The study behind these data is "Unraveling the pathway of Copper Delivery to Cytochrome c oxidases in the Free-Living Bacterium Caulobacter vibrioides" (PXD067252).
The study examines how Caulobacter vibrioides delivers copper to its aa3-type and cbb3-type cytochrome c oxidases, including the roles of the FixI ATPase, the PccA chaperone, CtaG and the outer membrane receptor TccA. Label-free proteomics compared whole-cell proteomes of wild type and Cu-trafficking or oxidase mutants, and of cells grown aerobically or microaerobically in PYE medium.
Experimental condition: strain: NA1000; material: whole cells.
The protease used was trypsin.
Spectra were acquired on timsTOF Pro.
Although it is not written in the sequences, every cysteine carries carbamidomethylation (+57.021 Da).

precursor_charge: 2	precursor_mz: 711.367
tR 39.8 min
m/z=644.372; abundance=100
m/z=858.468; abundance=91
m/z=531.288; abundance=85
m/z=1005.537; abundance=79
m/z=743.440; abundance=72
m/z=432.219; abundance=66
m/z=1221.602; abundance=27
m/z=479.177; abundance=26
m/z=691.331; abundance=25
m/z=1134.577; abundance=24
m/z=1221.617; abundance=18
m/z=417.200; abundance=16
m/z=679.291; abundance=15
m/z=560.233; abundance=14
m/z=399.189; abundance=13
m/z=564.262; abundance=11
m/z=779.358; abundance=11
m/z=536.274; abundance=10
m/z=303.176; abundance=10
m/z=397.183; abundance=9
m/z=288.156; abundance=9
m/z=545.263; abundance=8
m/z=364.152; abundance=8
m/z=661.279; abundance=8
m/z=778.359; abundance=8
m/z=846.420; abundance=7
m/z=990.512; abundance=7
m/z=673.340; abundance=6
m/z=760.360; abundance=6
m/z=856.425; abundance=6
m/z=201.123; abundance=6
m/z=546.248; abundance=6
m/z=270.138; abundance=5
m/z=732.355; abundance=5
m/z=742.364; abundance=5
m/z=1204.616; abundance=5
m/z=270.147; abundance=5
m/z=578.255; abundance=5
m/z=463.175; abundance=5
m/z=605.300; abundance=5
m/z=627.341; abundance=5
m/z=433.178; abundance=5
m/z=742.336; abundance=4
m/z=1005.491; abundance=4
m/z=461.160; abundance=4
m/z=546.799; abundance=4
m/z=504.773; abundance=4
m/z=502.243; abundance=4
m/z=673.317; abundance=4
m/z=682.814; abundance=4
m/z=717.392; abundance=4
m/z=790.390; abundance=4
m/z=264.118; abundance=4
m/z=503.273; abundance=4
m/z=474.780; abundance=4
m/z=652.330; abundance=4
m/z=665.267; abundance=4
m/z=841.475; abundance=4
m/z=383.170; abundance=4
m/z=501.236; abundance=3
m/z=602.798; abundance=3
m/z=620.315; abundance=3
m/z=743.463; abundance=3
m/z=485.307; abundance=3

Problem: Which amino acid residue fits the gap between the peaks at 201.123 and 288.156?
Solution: Taking the difference yields 87.033, in agreement with serine (S), residue mass 87.032.

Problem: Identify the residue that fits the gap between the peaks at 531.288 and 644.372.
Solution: A gap of 113.084 fits leucine or isoleucine (L/I), residue mass 113.084.

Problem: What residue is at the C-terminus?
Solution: It is arginine (R).

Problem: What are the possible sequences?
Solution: SLSEFDVLVEQR (prob. 99%)

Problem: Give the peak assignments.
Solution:
201.123: b2
270.147: b3-H2O
288.156: b3
303.176: y2
364.152: int. SEF
399.189: b4-H2O
417.200: b4
432.219: y3
479.177: int. SEFD
503.273: y8^2
531.288: y4
536.274: a5
546.248: b5-H2O
564.262: b5
602.798: y10-NH3^2
627.341: y5-NH3
644.372: y5
661.279: b6-H2O
679.291: b6
743.440: y6
778.359: b7
858.468: y7
990.512: b9
1005.537: y8
1134.577: y9
1221.617: y10

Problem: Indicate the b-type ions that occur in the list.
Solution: b2, b3, b4, b5, b6, b7 and b9.

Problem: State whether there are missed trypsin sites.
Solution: None were missed.

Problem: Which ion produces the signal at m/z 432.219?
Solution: What appears at m/z 432.219 is y3, namely the last 3 residues (EQR), charge 1+.

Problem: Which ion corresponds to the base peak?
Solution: The ion y5 accounts for m/z 644.372: the last 5 residues (LVEQR), charge 1+.